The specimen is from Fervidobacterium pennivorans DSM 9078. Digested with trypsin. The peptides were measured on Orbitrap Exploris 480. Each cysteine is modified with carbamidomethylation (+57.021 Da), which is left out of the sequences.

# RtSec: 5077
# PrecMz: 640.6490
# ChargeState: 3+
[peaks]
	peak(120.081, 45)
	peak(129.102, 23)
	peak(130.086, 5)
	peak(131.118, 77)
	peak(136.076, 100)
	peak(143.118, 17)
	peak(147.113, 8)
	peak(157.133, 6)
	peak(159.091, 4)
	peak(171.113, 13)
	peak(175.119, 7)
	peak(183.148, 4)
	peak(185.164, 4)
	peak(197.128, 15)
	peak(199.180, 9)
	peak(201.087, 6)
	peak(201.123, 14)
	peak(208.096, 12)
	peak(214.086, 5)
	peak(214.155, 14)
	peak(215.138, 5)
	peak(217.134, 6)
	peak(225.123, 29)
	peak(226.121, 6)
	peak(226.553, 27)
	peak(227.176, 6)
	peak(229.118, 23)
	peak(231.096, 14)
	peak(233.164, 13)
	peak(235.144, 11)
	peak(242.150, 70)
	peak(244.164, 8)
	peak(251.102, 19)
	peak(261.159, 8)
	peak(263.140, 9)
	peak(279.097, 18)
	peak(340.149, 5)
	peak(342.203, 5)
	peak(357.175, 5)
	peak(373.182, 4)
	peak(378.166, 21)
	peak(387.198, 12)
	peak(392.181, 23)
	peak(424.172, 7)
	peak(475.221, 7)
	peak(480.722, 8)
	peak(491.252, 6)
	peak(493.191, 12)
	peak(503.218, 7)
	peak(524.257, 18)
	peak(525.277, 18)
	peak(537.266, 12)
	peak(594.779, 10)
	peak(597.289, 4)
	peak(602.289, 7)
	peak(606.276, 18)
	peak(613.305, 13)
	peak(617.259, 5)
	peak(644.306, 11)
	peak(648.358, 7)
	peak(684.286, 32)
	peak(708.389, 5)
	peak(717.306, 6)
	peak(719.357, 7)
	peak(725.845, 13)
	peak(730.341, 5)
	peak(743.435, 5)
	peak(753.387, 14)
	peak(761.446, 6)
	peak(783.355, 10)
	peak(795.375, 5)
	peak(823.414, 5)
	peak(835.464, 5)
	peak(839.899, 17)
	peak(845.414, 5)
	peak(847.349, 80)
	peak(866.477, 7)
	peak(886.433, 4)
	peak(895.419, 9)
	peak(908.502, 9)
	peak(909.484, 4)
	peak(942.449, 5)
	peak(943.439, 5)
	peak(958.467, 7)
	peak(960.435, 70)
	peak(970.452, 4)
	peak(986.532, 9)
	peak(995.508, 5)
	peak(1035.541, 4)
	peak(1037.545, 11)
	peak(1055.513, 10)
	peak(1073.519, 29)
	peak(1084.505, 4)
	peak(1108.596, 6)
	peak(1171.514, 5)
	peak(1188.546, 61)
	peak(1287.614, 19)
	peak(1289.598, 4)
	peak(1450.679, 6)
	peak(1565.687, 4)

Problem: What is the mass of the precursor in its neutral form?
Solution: Applying (m/z − 1.00728) × 3 yields 1918.925 Da.

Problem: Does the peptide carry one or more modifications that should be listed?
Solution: No reportable modification.

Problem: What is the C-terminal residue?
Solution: Residue: aspartate (D).

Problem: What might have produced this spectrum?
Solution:
  LQLDYVDILYCHRPD (0.99)

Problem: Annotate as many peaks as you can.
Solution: 136.076 (imm. Y); 847.349 (y6); 242.150 (b2); 960.435 (y7); 1188.546 (y9); 684.286 (y5); 225.123 (b2-NH3); 1073.519 (y8); 392.181 (int. LDY); 229.118 (int. LD); 378.166 (int. DYV); 1287.614 (y10); 251.102 (int. DY-CO); 524.257 (y4); 279.097 (int. DY); 839.899 (y13++); 201.123 (int. LD-CO); 214.155 (a2); 231.096 (y2); 725.845 (y11++); 493.191 (int. DYVD); 537.266 (y8++); 387.198 (y3); 644.306 (y10++); 235.144 (int. YV-CO); 594.779 (y9++); 783.355 (y12++); 1055.513 (y8-H2O); 199.180 (int. IL-CO); 263.140 (int. YV); 895.419 (y14-NH3++); 480.722 (y7++); 491.252 (int. LDYV); 1450.679 (y11); 227.176 (int. IL); 342.203 (int. DIL); 617.259 (int. YCHR); 357.175 (int. QLD); 1171.514 (y9-NH3)